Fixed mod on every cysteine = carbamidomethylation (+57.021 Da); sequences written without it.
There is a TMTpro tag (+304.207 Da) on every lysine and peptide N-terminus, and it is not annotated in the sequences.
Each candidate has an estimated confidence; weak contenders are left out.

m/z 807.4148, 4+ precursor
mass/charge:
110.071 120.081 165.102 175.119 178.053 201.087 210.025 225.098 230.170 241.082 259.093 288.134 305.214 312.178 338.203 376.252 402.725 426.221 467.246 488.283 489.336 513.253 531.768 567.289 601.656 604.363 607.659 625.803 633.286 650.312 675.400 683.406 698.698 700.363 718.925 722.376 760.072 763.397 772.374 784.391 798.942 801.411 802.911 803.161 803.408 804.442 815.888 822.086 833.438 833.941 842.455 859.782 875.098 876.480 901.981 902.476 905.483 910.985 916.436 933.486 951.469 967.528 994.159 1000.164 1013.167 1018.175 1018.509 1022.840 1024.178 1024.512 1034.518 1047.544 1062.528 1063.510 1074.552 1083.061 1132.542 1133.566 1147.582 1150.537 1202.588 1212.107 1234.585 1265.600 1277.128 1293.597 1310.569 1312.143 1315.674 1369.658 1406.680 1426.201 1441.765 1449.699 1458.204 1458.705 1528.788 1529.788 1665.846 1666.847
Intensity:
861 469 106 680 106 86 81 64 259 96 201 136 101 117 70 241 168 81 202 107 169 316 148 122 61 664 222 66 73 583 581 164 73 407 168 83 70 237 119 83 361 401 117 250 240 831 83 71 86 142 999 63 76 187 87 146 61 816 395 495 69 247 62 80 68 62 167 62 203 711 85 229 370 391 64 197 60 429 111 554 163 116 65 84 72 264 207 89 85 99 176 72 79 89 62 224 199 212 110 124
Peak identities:
- 175.119: y(1) +R
- 312.178: y(2) +H
- 426.221: y(3) +N
- 513.253: y(4) +S
- 650.312: y(5) +H
- 763.397: y(6) +I
- 876.480: y(7) +L
- 683.406: y(9)(2+) +GK
- 718.925: y(10)(2+) +A
- 798.942: y(11)(2+) +C
- 842.455: y(12)(2+) +S
- 910.985: y(13)(2+) +H
- 607.659: y(13)(3+)
- 967.528: y(14)(2+) +L
- 1047.544: y(15)(2+) +C
- 698.698: y(15)(3+)
- 1083.061: y(16)(2+) +A
- 722.376: y(16)(3+)
- 1147.582: y(17)(2+) +E
- 1212.107: y(18)(2+) +E
- 1312.143: y(20)(2+) +AE
- 875.098: y(20)(3+)
- 1369.658: y(21)(2+) +D
- 1426.201: y(22)(2+) +L
- 376.252: b(1) +A
- 489.336: b(2) +L
- 604.363: b(3) +D
- 675.400: b(4) +A
- 804.442: b(5) +E
- 933.486: b(6) +E
- 1062.528: b(7) +E
- 1133.566: b(8) +A
- 1293.597: b(9) +C
- 1406.680: b(10) +L
- 772.374: b(11)(2+) +H
- 815.888: b(12)(2+) +S
- 784.391: b(16)(3+)
- 822.086: b(17)(3+) +L
- 859.782: b(18)(3+) +I
- 1018.175: b(22)(3+)
- 633.286: y(5)-NH3
- 833.941: y(12)-NH3(2+)
- 901.981: y(13)-H2O(2+)
- 902.476: y(13)-NH3(2+)
- 1074.552: y(16)-NH3(2+)
- 1265.600: a(9)
- 802.911: p-H2O(4+)
- 803.161: p-NH3(4+)
- 201.087: internal AE
- 225.098: internal HS
- 241.082: internal EE-H2O
- 259.093: internal EE
- 110.071: imm(H)
- 305.214: intact tag
- 803.408: p-NH3(4+) M+1
- 1018.509: b(22)(3+) M+1
First choice: ALDAEEEACLHSCAGKLIHSNHR
Est. probability: 0.99
Mass error: +1.0 ppm; Cleavages seen: 21 of 22; Residues whose order the peaks leave open: G15-K16

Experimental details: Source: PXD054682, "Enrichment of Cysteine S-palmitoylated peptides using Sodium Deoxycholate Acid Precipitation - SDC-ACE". The study covers Acyrthosiphon pisum and Mus musculus. Sample conditions: material: tissue membrane protein fraction (pooled TMT mix of six tissues); tmt channels: kidney, heart, brain, liver, brown adipose tissue, white adipose tissue (2 replicates each), tissue mixture; extract: SDC-ACE enriched de-palmitoylated peptides; method: TMTpro labelling, high pH RP fractionation, Orbitrap Exploris 480, HCD; fraction: high pH fraction 04. Cleavage enzyme: trypsin. For these spectra the fragmentation method was HCD.